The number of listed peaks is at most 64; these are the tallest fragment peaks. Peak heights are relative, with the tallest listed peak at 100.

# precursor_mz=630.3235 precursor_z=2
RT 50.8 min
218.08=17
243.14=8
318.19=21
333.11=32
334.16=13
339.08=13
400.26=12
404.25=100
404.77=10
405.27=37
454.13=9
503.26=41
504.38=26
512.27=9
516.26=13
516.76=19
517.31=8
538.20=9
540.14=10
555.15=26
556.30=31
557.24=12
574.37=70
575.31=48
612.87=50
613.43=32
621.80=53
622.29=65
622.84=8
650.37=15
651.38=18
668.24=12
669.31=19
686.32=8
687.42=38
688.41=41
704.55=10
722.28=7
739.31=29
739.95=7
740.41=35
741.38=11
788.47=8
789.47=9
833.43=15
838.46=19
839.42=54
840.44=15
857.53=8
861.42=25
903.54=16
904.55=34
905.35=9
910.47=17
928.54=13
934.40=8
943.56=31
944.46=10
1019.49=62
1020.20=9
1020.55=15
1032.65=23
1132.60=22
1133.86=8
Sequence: EVQDTLAVADAK
Match confidence: firm, 99%
Competing matches: n/a
Mods: none | Chemical formula: C53H90N14O21 | Calculated mass: 1258.6405 Da | Precursor error: -6.4 ppm | Cleavages seen: 9 of 11 | Source protein: Nop domain-containing protein (AB1Y20_007732, A0AB34IZR4)
Identified fragments:
218.08: y2
333.11: y3
404.25: y4
454.13: b4-H2O
503.26: y5
516.26: y10^2+
556.30: b5-NH3 or y6-H2O
574.37: y6
621.80: precursor-H2O^2+
622.29: precursor-NH3^2+
668.24: b6-H2O
669.31: b6-NH3
686.32: b6
687.42: y7
739.31: b7-H2O
788.47: y8
838.46: b8-H2O
839.42: b8-NH3
840.44: b8-NH3 iso1
903.54: y9
910.47: b9-NH3

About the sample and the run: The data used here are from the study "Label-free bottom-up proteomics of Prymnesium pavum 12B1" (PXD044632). The sample material stems from Prymnesium parvum. Sample conditions: strain: 12B1; material: lyophilized cell pellet; extract: tryptic peptides (urea/SDS lysate). The protease used was trypsin. Fragmentation was carried out by CID, with Orbitrap Fusion as the instrument. Fragment m/z values are accurate only to about 0.5.